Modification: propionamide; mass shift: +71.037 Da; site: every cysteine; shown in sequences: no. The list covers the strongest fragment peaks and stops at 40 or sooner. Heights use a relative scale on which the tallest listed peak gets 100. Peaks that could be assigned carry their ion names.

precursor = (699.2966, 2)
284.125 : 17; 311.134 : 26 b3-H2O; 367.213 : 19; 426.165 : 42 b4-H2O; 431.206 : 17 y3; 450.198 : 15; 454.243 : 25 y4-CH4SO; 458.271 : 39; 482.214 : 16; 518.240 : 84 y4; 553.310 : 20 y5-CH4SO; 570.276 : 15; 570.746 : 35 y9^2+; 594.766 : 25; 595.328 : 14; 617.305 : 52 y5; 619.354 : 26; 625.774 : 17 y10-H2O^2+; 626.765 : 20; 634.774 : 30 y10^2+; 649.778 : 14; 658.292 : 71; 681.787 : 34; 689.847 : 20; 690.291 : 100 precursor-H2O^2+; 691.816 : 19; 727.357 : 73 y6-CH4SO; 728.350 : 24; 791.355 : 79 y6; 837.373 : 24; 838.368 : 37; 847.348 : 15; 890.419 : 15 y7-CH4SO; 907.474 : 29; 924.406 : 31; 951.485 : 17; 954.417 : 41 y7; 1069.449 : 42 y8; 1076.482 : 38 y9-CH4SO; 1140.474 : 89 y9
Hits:
- EQADYCVSHM[Oxidation]K: 0.95
Modifications: oxidation on M10 | Molecular formula: C57H88N16O21S2 | Mass error: +2.5 ppm | Share of listed intensity explained: 61% | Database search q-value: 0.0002 | Source protein: Spectrin alpha chain, non-erythrocytic 1 (SPTAN1, Q13813) | Protein positions: 2436-2446 | Precursor neutral mass: 1396.579 Da | Order not fixed by the main ion series: H9-K11

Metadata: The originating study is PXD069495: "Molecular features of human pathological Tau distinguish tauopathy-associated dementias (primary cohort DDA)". This sample is of Homo sapiens origin. Sample details: material: cerebral cortex; clinical group: chronic traumatic encephalopathy; extract: sarkosyl-insoluble fraction. The proteins were cleaved with trypsin. Measurements were performed with timsTOF Pro as the instrument.